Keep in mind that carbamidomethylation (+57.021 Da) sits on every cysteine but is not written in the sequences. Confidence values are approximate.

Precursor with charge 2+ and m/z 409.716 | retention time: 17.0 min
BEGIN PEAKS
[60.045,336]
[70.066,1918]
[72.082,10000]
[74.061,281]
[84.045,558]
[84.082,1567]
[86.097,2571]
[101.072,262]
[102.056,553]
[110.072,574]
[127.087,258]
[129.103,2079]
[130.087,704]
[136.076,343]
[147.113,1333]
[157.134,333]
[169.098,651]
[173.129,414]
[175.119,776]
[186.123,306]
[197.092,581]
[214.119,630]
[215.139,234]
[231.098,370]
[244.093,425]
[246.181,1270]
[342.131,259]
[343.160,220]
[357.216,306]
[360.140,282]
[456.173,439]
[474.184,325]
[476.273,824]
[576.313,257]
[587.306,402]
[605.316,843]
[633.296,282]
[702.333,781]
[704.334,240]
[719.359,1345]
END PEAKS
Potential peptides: {"VNETEVK": "99%"}
Chemical formula: C34H59N9O14; Calculated mass: 817.4181 Da; Explained intensity: 73%; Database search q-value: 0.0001; Species: Mus musculus; Precursor neutral mass: 817.417 Da
Annotation: 72.082 -> V immonium | 129.103 -> y1-H2O+ | 84.082 -> K-NH3 immonium | 719.359 -> y6+ | 147.113 -> y1+ | 246.181 -> y2+ | 605.316 -> y5+ | 476.273 -> y4+ | 702.333 -> y6-NH3+ | 130.087 -> y1-NH3+ | 214.119 -> b2+ | 197.092 -> b2-NH3+ | 84.045 -> E-H2O immonium | 102.056 -> E immonium | 244.093 -> int(NE) | 587.306 -> y5-H2O+ | 231.098 -> int(ET) | 474.184 -> int(NETE) | 186.123 -> a2+ | 357.216 -> y3-H2O+ | 360.140 -> int(ETE) | 74.061 -> T immonium | 342.131 -> int(ETE-H2O) | 343.160 -> b3+

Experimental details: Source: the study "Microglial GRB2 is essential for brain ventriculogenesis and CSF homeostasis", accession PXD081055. The sample was prepared from Mus musculus. Sample conditions: material: whole brain; genotype: wild type (Grb2 fl/fl control). The protease here was trypsin. Spectra were recorded on Q Exactive Plus using HCD fragmentation.